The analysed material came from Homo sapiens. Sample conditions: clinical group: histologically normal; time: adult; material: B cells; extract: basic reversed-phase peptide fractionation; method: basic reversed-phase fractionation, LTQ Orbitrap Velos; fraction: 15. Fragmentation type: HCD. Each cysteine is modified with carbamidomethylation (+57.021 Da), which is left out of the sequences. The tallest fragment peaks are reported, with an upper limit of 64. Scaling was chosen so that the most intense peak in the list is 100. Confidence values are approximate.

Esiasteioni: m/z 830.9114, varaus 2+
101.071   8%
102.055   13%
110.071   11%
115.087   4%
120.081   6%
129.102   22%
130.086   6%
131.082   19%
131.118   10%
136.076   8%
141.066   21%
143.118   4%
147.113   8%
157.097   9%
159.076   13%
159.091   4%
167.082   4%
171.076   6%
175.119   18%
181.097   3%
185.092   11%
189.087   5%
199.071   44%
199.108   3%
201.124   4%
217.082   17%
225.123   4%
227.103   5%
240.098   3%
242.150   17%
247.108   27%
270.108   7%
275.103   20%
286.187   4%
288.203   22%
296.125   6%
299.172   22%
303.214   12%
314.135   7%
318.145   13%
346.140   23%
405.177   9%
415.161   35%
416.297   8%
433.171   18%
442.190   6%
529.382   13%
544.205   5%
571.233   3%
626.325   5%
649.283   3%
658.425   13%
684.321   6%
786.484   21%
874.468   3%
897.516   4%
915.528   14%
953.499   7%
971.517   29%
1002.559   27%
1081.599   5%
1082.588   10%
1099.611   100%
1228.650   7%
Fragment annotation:
y1 +K 147.113
y2 +R 303.214
y3 +L 416.297
y4 +L 529.382
y5 +E 658.425
y6 +Q 786.484
y7 +E 915.528
y8 +S 1002.559
y9 +P 1099.611
y10 +E 1228.650
b2 +(-17.03)-QY 275.103
b3 +A 346.140
b4 +S 433.171
y1-H2O 129.102
y1-NH3 130.086
y2-NH3 286.187
y7-H2O 897.516
y9-H2O 1081.599
y9-NH3 1082.588
b4-H2O 415.161
b5-H2O 544.205
a2 247.108
a3 318.145
a4 405.177
internal-AS-CO 131.082
internal-AS-H2O 141.066
internal-PS-CO 157.097
internal-AS 159.076
internal-PS-H2O 167.082
internal-PS 185.092
internal-SE-CO 189.087
internal-SE-H2O 199.071
internal-EP-CO 199.108
internal-SE 217.082
internal-EP 227.103
internal-SEP-H2O 296.125
internal-SEP 314.135
internal-PSEQ 442.190
internal-PSEQE 571.233
internal-PSEQEL 684.321
Q immonium 101.071
E immonium 102.055
Y immonium 136.076
Top hit: (-17.03)-QYASEPSEQELLRK
ID confidence: very strong, 99%
Close rivals: none
Modifications: cyclisation to pyroglutamate on the N-terminus
Formula: C72H113N19O26
Monoisotopic mass: 1659.8104 Da
Bond coverage: 12 of 13
Taxon: Homo sapiens
Stretches of unproven order: Q1-Y2